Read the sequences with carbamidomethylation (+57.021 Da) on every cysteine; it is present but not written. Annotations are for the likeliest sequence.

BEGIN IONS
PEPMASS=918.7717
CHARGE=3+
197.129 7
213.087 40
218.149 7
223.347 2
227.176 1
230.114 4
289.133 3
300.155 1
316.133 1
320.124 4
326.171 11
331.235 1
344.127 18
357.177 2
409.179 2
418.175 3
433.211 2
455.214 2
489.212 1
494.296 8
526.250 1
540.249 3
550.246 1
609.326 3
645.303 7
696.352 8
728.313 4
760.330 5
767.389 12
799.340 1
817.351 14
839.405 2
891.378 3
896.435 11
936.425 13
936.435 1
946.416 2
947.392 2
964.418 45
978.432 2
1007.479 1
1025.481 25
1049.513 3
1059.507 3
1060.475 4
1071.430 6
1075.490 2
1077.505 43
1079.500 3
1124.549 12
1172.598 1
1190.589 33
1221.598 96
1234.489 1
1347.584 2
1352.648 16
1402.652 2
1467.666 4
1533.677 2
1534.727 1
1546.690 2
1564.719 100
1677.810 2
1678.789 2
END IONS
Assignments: int(PV) = 197.129; int(PD) = 213.087; y2 = 218.149; int(IL) = 227.176; b2 = 289.133; int(DGF) = 320.124; int(LPD) = 326.171; y3 = 331.235; int(PDM) = 344.127; int(EAGV) = 357.177; b8++ = 409.179; b3 = 418.175; int(DGFI) = 433.211; int(PVEE) = 455.214; b4 = 489.212; y4 = 494.296; int(PVEEA) = 526.250; int(PDMPV) = 540.249; y5 = 609.326; b6 = 645.303; y6 = 696.352; b7 = 760.330; y7 = 767.389; b8-H2O = 799.340; b8 = 817.351; y15++ = 839.405; y8 = 896.435; a9 = 936.425; b9-H2O = 946.416; b9-NH3 = 947.392; b9 = 964.418; y9-H2O = 1007.479; y9 = 1025.481; a10 = 1049.513; b10-NH3 = 1060.475; b10 = 1077.505; y10 = 1124.549; b11 = 1190.589; y11 = 1221.598; y12 = 1352.648; b13 = 1402.652; y13 = 1467.666; y14 = 1564.719; y15 = 1677.810
Top candidate: CKEAGVDGFILPDMPVEEASDYLAK, 99%
Mods: only the fixed ones
Molecular formula: C121H188N28O41S2
Monoisotopic mass: 2753.2928 Da
Bond coverage: 21 of 24
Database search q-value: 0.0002
Protein match: Tryptophan synthase alpha chain (trpA, A0A060HHB2)
Taxon: Nitrososphaera viennensis
Stretches of unproven order: C1-K2, G5-V6, A24-K25

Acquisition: The sample was prepared from Nitrososphaera viennensis EN76. Experimental condition: strain: EN76; material: cells; treatment: copper limitation (TETA chelator); time: 13 days; extract: TRIzol protein extract. Cleaved with trypsin. Acquired on Q Exactive Plus. The software merged each recognised isotope cluster into one peak at charge 1.